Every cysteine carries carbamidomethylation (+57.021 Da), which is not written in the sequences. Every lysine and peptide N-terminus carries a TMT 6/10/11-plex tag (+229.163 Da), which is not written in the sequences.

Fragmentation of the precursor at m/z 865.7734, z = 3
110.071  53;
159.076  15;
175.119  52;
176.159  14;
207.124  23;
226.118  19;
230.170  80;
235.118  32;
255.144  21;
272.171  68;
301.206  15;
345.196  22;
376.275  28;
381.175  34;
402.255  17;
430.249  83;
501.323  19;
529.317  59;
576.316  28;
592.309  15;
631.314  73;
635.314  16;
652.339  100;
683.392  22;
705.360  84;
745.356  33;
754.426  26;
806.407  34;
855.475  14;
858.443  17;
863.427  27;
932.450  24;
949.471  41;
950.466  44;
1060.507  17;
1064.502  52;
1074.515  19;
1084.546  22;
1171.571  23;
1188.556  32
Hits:
1. AEVPGATGGDSPHLQPAEPPGEPR (prob. 99%)
PTMs: only the fixed ones
Calculated mass: 2594.2928 Da
Precursor error: +2.2 ppm
Bonds covered: 12 of 23
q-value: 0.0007
Protein's organism: Homo sapiens
Neutral mass: 2594.298 Da
Order not shown by the fragments: P4-G5, G8-D10, P12-Q15, P16-E18, P19-E22
Interpreted peaks:
  175.119 y(1)
  272.171 y(2)
  652.339 y(6)
  949.471 y(9)
  301.206 b(1)
  430.249 b(2)
  529.317 b(3)
  683.392 b(5)
  754.426 b(6)
  855.475 b(7)
  1084.546 b(10)
  1171.571 b(11)
  255.144 y(2)-NH3
  635.314 y(6)-NH3
  932.450 y(9)-NH3
  1060.507 y(10)-NH3
  1074.515 y(22)-H2O++
  402.255 a(2)
  501.323 a(3)
  159.076 internal TG
  207.124 internal PH-CO
  226.118 internal QP
  235.118 internal PH
  381.175 internal EPPG
  110.071 imm. H
  230.170 cleaved tag

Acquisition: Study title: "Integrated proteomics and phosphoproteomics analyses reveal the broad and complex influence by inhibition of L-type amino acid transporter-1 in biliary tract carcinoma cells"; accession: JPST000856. The sample was obtained from Homo sapiens. Recorded for this sample: strain: KKU-213; material: biliary tract cancer cells; extract: whole proteome. Protease for the digest: trypsin. Instrument for these spectra: Q Exactive.